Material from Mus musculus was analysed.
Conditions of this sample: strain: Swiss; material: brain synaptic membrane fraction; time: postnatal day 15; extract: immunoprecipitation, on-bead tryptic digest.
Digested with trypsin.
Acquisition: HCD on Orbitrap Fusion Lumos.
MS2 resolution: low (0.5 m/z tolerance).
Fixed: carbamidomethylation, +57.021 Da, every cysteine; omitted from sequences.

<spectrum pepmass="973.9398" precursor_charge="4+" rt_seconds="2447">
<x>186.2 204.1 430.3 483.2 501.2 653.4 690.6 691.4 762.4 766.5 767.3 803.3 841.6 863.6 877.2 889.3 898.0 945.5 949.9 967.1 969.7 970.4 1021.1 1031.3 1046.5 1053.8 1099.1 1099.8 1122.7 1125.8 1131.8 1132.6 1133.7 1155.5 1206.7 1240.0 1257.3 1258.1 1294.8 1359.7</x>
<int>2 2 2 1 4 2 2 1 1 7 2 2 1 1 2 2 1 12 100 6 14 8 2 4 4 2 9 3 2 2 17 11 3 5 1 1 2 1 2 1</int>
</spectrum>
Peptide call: DEGKAPHWTSASLTEAAAHPHS[Phospho]PEMKDQGGAGEGLSR (prob. 0.70)
Observed mass: 3891.730 Da
Marked peaks: 501.2: b(5) | 653.4: y(13)(2+) | 766.5: y(15)(2+) | 877.2: b(17)(2+) | 949.9: prec-H3PO4(4+) | 967.1: y(18)(2+) | 969.7: prec-H2O(4+) | 1046.5: y(11) | 1053.8: y(30)(3+) | 1099.1: y(32)-H3PO4(3+) or y(31)(3+) | 1131.8: y(32)(3+) | 1155.5: y(33)(3+) | 1257.3: y(24)(2+)